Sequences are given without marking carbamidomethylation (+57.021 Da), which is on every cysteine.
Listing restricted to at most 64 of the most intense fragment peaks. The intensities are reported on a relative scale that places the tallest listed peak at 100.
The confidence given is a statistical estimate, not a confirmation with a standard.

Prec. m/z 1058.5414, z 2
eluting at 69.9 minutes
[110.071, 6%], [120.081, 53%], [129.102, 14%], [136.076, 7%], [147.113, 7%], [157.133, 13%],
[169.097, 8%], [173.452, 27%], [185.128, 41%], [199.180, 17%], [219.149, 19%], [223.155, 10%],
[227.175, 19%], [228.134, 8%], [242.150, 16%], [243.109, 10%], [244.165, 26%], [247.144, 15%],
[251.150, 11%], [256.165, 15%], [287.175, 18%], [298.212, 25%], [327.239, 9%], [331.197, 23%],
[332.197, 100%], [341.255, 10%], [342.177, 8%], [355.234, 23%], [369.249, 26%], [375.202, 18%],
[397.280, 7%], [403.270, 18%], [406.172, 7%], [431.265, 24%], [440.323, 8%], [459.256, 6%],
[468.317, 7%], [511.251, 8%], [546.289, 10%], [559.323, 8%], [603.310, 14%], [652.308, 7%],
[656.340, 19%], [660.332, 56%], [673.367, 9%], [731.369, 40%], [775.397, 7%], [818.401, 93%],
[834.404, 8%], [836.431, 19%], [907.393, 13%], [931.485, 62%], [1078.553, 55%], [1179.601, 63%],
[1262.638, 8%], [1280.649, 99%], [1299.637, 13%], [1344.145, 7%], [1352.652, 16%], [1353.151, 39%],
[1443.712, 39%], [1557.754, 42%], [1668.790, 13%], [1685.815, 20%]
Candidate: ALFVQNYTTFLSAGGSQSPK
Match probability: 99%
Elemental formula: C96H146N24O30; Calculated monoisotopic mass: 2115.0637 Da; Precursor error: +2.2 ppm; Explained intensity: 75%; Bond coverage: 18 of 19; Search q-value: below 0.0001; Protein's organism: Sulfurospirillum multivorans; Measured neutral mass: 2115.068 Da; Order taken from the database: A1-L2
Peak identities: 120.081 imm(F); 129.102 y1-18; 136.076 imm(Y); 147.113 y1; 157.133 a2; 185.128 b2; 219.149 int(FV-28); 228.134 int(VQ); 243.109 int(QN); 244.165 y2; 247.144 int(FV); 331.197 y3; 332.197 b3; 342.177 int(VQN); 375.202 int(FVQ); 403.270 a4; 406.172 int(QNY); 431.265 b4; 459.256 y4; 546.289 y5; 559.323 b5; 603.310 y6; 656.340 b6-17; 660.332 y7; 673.367 b6; 731.369 y8; 818.401 y9; 834.404 y16-18^2+; 836.431 b7; 931.485 y10; 1078.553 y11; 1179.601 y12; 1262.638 y13-18; 1280.649 y13; 1443.712 y14; 1557.754 y15; 1668.790 y16-17; 1685.815 y16

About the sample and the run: The study's record names Sulfurospirillum multivorans and Sulfurospirillum cavolei NBRC 109482. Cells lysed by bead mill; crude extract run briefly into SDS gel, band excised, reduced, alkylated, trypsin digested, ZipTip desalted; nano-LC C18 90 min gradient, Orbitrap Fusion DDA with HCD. Conditions of this sample: material: cells; extract: crude extract, short SDS gel cleanup. Enzyme: trypsin. Run on Orbitrap Fusion, fragmented with HCD.